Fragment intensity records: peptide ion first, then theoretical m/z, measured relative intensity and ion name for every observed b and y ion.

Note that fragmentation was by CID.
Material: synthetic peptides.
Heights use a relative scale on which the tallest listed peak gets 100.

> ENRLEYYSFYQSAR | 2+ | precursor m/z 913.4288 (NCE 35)
333.1881:20 "y3",
400.1939:36 "b3",
429.7089:26 "y7^2",
511.2405:15 "y8^2",
513.2780:14 "b4",
528.2433:12 "b8^2",
592.7722:9 "y9^2",
624.3100:60 "y5",
642.3206:71 "b5",
657.2935:23 "y10^2",
713.8355:20 "y11^2",
747.3384:16 "b11^2",
771.3784:53 "y6",
791.8860:32 "y12^2",
805.3839:39 "b6",
826.3730:48 "b13^2",
858.4105:54 "y7",
968.4472:34 "b7",
1021.4738:52 "y8",
1055.4792:8 "b8",
1184.5371:100 "y9",
1202.5476:16 "b9",
1313.5797:45 "y10",
1365.6110:21 "b10",
1426.6637:46 "y11",
1493.6696:12 "b11",
1580.7015:3 "b12",
1651.7388:34 "b13"

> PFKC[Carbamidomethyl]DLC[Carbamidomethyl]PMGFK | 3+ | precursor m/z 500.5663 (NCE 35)
147.1128:1 "y1",
176.1050:1 "y3^2",
187.1153:1 "b3^2",
245.1284:4 "b2",
267.1307:1 "b4^2",
290.1516:12 "y5^2",
294.1812:1 "y2",
324.6441:12 "b5^2",
351.2027:6 "y3",
370.1669:9 "y6^2",
373.2234:3 "b3",
381.1862:16 "b6^2",
426.7090:7 "y7^2",
461.2015:27 "b7^2",
482.2432:19 "y4",
484.2224:2 "y8^2",
533.2541:3 "b4",
564.2377:2 "y9^2",
575.2481:1 "b9^2",
579.2960:100 "y5",
603.7589:2 "b10^2",
628.2852:28 "y10^2",
648.2810:12 "b5",
677.2931:6 "b11^2",
701.8195:36 "y11^2",
739.3266:22 "y6",
761.3651:6 "b6",
852.4106:7 "y7",
921.3958:6 "b7",
967.4376:1 "y8",
1127.4683:3 "y9",
1206.5104:1 "b10"

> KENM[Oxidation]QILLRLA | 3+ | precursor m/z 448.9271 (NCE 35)
180.1237:1 "y3^2",
203.1390:2 "y2",
258.1448:1 "b2",
260.1152:1 "b4^2",
293.2078:18 "y5^2",
324.1445:16 "b5^2",
349.7498:7 "y6^2",
359.2401:15 "y3",
372.1878:17 "b3",
380.6866:62 "b6^2",
413.7791:6 "y7^2",
437.2286:39 "b7^2",
472.3242:78 "y4",
487.2968:2 "y8^2",
493.7706:8 "b8^2",
519.2231:3 "b4",
544.3182:2 "y9^2",
571.8212:13 "b9^2",
585.4083:100 "y5",
608.8395:2 "y10^2",
628.3632:22 "b10^2",
647.2817:25 "b5",
698.4923:6 "y6",
760.3658:21 "b6",
826.5509:1 "y7",
873.4499:2 "b7"

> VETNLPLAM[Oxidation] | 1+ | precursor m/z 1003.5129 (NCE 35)
330.1660:1 "b3",
350.1744:1 "y3",
444.2089:1 "b4",
447.2272:100 "y4",
557.2930:5 "b5",
560.3112:9 "y5",
654.3457:2 "b6",
674.3542:4 "y6",
767.4298:12 "b7",
775.4019:10 "y7",
838.4669:41 "b8",
904.4445:1 "y8"

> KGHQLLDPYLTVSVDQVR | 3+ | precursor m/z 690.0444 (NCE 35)
226.1242:1 "b4^2",
259.1401:1 "y4^2",
274.1874:4 "y2",
282.6663:1 "b5^2",
323.1826:1 "b3",
339.2083:1 "b6^2",
352.1903:1 "y6^2",
396.7218:3 "b7^2",
401.7245:2 "y7^2",
402.2459:8 "y3",
445.2481:2 "b8^2",
451.2412:1 "b4",
452.2484:4 "y8^2",
508.7904:3 "y9^2",
517.2729:29 "y4",
526.7798:15 "b9^2",
564.3253:2 "b5",
583.3218:49 "b10^2",
590.3220:3 "y10^2",
616.3413:27 "y5",
633.8457:55 "b11^2",
638.8484:9 "y11^2",
677.4093:22 "b6",
683.3799:14 "b12^2",
696.3619:1 "y12^2",
703.3734:100 "y6",
726.8959:36 "b13^2",
752.9039:1 "y13^2",
776.4301:10 "b14^2",
792.4363:18 "b7",
802.4418:24 "y7",
809.4460:2 "y14^2",
833.9436:5 "b15^2",
873.4753:1 "y15^2",
889.4890:2 "b8",
897.9729:8 "b16^2",
903.4894:27 "y8",
942.0047:2 "y16^2",
947.5071:23 "b17^2",
970.5154:1 "y17^2",
1016.5735:4 "y9",
1052.5524:7 "b9",
1165.6365:5 "b10",
1179.6368:1 "y10",
1266.6841:2 "b11",
1276.6896:1 "y11",
1365.7526:1 "b12",
1391.7166:1 "y12"